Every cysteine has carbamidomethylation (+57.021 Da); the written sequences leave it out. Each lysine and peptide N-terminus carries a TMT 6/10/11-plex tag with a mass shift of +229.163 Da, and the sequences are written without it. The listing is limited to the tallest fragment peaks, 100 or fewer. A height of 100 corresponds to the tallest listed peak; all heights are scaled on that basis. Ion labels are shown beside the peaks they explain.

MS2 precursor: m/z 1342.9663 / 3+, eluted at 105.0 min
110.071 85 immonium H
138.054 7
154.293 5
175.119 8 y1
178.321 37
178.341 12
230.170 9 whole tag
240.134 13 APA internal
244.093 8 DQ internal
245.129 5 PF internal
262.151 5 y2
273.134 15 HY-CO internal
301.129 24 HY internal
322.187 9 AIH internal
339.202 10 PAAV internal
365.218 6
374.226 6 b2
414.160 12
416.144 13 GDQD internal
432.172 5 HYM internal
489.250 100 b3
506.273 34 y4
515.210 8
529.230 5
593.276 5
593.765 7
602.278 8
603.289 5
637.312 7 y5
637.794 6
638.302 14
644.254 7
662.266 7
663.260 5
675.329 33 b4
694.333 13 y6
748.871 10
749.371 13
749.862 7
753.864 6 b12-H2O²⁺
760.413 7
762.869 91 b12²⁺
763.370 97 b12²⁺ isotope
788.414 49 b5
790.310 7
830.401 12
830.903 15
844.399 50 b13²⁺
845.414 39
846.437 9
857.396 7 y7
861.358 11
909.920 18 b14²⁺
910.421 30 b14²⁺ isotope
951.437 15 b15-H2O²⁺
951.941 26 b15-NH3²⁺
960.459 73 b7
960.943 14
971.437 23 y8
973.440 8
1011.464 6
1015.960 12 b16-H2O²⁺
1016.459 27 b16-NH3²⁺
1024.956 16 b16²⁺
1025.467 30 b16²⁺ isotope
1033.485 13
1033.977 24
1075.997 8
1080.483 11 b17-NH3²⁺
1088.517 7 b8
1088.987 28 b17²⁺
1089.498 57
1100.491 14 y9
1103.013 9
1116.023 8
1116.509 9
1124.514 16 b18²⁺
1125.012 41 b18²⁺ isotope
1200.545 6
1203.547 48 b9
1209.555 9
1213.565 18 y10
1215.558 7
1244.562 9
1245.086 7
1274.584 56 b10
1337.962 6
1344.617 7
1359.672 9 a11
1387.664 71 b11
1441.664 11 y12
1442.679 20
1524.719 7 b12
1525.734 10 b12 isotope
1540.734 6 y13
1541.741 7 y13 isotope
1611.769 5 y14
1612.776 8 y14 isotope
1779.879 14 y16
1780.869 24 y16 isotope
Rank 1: GSDWLGDQDAIHYMTEQAPAAVVELENYGMPFSR
How sure: 99%
Modifications: only the fixed ones; Elemental formula: C175[13C]4H265N44[15N]O57S2; Mass error: +0.1 ppm; Cleavages seen: 27 of 33; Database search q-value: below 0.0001; Source protein: Succinate dehydrogenase [ubiquinone] flavoprotein subunit, mitochondrial (SDHA, P31040); Species: Homo sapiens; Measured neutral mass: 4025.877 Da

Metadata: The sample analysed here came from Homo sapiens. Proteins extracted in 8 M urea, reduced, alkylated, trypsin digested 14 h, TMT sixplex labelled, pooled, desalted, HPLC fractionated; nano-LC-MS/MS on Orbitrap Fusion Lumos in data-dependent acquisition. Sample conditions: material: cultured cells. Proteins were cut into peptides with trypsin. Spectra from Orbitrap Fusion Lumos, fragmentation method HCD.